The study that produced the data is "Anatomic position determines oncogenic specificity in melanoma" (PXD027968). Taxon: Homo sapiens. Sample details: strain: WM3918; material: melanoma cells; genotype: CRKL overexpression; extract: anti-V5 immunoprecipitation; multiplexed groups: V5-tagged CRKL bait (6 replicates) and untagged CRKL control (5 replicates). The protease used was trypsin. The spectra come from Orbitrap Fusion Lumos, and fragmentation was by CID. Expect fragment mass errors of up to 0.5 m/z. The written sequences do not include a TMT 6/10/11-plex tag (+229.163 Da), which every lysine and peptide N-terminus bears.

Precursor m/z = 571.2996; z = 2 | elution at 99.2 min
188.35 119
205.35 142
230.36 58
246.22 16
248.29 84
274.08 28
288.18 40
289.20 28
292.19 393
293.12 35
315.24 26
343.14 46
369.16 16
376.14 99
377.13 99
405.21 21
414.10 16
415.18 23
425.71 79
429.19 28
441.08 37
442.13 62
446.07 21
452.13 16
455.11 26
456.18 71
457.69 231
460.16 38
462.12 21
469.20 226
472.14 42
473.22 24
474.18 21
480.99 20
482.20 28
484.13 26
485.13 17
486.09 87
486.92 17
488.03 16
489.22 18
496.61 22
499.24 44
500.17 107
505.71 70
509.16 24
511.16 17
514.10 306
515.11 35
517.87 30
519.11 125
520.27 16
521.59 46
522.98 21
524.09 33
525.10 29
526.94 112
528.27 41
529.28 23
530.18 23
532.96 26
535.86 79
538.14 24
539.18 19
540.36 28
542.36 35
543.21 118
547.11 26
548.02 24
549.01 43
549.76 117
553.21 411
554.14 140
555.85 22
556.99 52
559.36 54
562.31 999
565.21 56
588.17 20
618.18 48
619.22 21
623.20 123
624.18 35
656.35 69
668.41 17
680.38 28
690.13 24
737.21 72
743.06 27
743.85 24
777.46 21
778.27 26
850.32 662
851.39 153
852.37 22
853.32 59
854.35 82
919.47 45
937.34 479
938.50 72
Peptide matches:
#1 M(ox)FVGGLSW	99%
Mods: oxidation on M1
Formula: C51[13C]4H81N10[15N]O13S
Calculated monoisotopic mass: 1140.5841 Da
Error: +0.5 ppm
Explained intensity: 42%
Source protein: Heterogeneous nuclear ribonucleoprotein A/B (HNRNPAB, Q99729)
Location: 71-78
Interpreted peaks:
- 292.19: y2
- 377.13: b1
- 405.21: y3
- 462.12: y4
- 519.11: y5
- 520.27: y5 iso1
- 524.09: b2
- 562.31: prec-H2O++
- 618.18: y6
- 619.22: y6 iso1
- 623.20: b3
- 624.18: b3 iso1
- 737.21: b5
- 850.32: b6
- 851.39: b6 iso1
- 937.34: b7
- 938.50: b7 iso1